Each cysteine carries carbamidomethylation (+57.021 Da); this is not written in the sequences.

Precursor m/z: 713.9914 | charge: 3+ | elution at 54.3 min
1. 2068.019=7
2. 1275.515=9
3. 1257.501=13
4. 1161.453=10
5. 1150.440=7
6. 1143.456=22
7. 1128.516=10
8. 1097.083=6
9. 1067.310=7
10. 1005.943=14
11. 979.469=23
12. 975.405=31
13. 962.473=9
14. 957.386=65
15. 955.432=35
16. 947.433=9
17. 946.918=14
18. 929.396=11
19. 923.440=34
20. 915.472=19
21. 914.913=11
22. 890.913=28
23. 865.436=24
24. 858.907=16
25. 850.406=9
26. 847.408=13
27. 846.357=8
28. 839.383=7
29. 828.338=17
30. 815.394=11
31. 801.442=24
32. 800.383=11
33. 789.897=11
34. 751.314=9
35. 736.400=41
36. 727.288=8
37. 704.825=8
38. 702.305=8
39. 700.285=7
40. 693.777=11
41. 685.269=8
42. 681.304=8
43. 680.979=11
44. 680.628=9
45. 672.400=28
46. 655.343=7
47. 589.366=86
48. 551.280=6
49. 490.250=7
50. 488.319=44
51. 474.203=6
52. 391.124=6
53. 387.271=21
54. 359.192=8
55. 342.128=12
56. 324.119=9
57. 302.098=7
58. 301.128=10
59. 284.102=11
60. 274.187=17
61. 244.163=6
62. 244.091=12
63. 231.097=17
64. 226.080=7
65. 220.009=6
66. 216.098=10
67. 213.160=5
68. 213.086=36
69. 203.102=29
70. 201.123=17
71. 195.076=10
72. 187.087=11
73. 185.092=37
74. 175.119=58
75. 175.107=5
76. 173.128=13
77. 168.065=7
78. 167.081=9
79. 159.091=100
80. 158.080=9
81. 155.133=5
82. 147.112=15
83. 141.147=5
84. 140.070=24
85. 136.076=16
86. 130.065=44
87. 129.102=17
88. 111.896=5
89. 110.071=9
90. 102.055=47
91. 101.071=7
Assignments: 101.071: immonium Q; 102.055: a1; 159.091: immonium W; 175.119: y1; 203.102: a2; 213.086: b2-H2O; 213.160: int(LV); 216.098: int(NE-CO); 226.080: int(NE-H2O); 231.097: b2; 244.091: int(NE); 274.187: y2; 301.128: int(WN); 342.128: b3-H2O; 387.271: y3; 488.319: y4; 490.250: y8++; 589.366: y5; 672.400: y6-CH4SO; 693.777: b11-H2O++; 700.285: b6-H2O; 736.400: y6; 789.897: y12++; 801.442: y7-CH4SO; 828.338: b7-H2O; 846.357: b7; 847.408: y13++; 865.436: y7; 890.913: y14++; 923.440: y15-CH4SO++; 946.918: y15-NH3++; 955.432: y15++; 957.386: b8-H2O; 962.473: y8-NH3; 975.405: b8; 979.469: y8; 1005.943: y16++; 1143.456: b9-H2O; 1257.501: b10-H2O; 1275.515: b10
Putative peptide: ETESDRQEWNEM(+15.99)TTLVR (0.99)
Mods: oxidation on M12
Molecular formula: C87H138N26O35S
Error: -0.7 ppm
Explained intensity: 65%
Bond coverage: 15 of 16
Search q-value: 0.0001
Order not shown by the fragments: R6-Q7

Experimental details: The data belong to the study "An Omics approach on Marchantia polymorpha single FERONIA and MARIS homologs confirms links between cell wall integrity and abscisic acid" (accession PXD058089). The analysed material came from Marchantia polymorpha. Sample conditions: run type: fraction series; material: thallus with rhizoids; pooled conditions: Tak-1, Tak-2, Mpfer-1, Mpmri-1; extract: strong cation exchange fractionation; fraction: SCX fraction 7. The peptides result from digestion with trypsin. Recorded with HCD fragmentation (instrument: Q Exactive Plus).